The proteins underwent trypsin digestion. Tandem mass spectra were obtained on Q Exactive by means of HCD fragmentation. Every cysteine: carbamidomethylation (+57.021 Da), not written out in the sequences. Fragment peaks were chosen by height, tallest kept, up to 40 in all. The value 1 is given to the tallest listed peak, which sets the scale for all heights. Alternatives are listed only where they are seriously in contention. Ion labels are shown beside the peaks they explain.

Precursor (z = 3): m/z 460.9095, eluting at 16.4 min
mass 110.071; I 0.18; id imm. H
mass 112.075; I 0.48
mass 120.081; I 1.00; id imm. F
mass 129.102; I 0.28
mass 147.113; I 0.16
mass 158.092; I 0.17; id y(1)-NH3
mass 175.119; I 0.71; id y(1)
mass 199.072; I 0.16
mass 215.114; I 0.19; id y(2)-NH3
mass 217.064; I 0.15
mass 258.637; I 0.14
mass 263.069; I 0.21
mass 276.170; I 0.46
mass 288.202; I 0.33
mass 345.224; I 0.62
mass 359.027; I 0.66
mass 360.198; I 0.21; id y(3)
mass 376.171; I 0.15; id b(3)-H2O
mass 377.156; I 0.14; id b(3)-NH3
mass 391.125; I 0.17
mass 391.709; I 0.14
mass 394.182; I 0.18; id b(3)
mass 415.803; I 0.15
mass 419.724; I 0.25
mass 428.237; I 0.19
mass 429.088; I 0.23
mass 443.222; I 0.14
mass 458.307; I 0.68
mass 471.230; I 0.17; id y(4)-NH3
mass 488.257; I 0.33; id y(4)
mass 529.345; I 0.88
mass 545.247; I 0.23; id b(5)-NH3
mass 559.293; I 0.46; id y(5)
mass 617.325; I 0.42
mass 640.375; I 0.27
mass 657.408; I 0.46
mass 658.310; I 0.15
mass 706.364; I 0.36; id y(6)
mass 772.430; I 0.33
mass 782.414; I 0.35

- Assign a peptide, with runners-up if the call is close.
  QQHPAIFAQQGR
Conf.: secure

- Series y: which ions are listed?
  y1, y3, y4, y5 and y6.

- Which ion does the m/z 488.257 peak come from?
  For m/z 488.257, the assignment is y(4): the last 4 residues (QQGR), charge 1+.

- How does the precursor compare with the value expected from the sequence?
  The calculated value is m/z 460.9092, and the resulting error is +0.6 ppm.